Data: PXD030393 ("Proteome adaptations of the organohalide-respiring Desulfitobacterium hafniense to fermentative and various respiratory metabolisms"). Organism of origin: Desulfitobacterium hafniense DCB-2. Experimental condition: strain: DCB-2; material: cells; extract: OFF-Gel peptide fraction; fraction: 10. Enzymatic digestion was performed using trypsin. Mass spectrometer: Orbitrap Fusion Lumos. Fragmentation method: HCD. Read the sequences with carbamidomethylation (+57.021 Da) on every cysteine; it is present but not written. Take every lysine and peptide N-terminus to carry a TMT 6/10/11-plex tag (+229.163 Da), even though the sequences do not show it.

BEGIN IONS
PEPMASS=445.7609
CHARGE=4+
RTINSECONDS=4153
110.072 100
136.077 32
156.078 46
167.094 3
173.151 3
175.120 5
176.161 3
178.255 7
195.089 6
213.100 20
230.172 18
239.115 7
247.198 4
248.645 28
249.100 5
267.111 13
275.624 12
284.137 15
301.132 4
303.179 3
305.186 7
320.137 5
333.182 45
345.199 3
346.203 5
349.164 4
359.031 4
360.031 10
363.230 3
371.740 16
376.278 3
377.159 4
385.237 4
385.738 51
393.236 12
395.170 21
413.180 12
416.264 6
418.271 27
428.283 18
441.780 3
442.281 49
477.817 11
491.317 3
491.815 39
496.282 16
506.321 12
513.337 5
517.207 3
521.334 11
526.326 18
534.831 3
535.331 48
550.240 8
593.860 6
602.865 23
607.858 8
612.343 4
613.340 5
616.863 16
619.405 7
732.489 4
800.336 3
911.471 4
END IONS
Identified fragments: 110.072 imm H | 136.077 imm Y | 175.120 y1 | 230.172 cleaved tag | 303.179 y2 | 377.159 internal HEQ-H2O | 393.236 b1 | 395.170 internal HEQ | 416.264 y3 | 506.321 b2 | 619.405 b3 | 732.489 b4 | 911.471 y7
Possible peptides:
1) YILLHEQTHIQR [99%]
Elemental formula: C78[13C]4H131N22[15N]O21
Backbone bonds with an ion: 8 of 11
Source protein: Peptidase M56 BlaR1 (Dhaf_2099, B8FRZ7)
Location: 197-208
Organism: Desulfitobacterium hafniense
Neutral mass: 1779.014 Da